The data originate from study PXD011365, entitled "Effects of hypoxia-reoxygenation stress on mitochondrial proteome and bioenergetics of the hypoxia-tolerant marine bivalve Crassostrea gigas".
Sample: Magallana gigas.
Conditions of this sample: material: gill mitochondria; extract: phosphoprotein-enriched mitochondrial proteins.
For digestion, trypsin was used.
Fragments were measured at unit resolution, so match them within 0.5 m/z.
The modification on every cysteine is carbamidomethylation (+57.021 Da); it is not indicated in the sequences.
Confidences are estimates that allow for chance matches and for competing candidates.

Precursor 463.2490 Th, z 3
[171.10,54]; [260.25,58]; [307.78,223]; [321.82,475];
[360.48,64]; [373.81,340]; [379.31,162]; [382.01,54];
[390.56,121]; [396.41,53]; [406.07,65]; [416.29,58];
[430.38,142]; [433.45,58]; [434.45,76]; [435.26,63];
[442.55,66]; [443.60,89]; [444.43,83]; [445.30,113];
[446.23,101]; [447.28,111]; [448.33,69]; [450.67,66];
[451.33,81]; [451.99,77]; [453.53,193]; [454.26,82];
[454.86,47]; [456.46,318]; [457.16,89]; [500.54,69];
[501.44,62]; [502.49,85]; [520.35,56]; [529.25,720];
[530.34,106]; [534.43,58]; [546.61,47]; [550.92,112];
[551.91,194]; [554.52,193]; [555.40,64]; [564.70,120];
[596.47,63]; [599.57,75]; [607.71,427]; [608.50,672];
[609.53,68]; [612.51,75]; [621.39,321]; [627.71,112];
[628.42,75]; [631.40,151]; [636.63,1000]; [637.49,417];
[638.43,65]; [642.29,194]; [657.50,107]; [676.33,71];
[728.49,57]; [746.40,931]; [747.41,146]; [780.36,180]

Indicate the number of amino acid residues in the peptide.
Peptide length = 12 residues.

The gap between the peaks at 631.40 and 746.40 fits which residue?
Observed 115.00, residue mass 115.03, matched to aspartate (D).

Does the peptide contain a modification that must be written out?
Nope.

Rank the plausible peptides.
KDGDLLDEELLK (confident)

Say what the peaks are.
260.25: y2 | 502.49: y4 | 631.40: y5 | 746.40: y6 | 373.81: y6++ | 430.38: y7++ | 416.29: b4 | 529.25: b5 | 642.29: b6 | 321.82: b6++ | 379.31: b7++ | 443.60: b8++ | 564.70: b10++ | 621.39: b11++ | 530.34: b5 13C | 747.41: y6 13C